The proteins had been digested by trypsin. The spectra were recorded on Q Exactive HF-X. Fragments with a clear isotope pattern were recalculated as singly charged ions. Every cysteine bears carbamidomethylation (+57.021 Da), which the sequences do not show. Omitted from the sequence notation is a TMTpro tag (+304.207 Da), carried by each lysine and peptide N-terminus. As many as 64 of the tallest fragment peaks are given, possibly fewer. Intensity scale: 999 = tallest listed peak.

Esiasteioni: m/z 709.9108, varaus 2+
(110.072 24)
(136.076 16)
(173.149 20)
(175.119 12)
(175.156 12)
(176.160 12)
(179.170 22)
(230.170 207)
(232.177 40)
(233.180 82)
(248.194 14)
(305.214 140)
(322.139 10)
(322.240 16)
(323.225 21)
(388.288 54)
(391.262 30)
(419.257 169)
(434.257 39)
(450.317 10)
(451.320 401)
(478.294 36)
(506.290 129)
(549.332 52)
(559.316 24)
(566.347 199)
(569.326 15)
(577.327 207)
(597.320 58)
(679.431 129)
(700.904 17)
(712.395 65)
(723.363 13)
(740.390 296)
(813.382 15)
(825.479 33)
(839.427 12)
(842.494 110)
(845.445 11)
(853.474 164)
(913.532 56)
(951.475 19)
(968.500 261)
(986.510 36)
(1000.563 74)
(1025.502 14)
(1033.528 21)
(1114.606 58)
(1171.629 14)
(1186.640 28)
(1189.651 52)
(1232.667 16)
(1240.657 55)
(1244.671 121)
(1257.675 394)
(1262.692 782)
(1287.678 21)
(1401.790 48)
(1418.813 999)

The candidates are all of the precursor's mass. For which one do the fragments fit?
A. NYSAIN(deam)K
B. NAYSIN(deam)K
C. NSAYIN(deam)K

Option C. Ion matches (b and y): 8 for A, 8 for B and 12 for C.

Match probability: 99%
Fragment matches:
451.320	y1
566.347	y2
679.431	y3
842.494	y4
913.532	y5
1000.563	y6
419.257	b1
506.290	b2
577.327	b3
740.390	b4
853.474	b5
968.500	b6
559.316	b3-H2O
723.363	b4-NH3
951.475	b6-NH3
391.262	a1
478.294	a2
549.332	a3
712.395	a4
825.479	a5
700.904	prec-H2O++
1418.813	prec
322.139	internal SAY
136.076	immonium Y
305.214	intact tag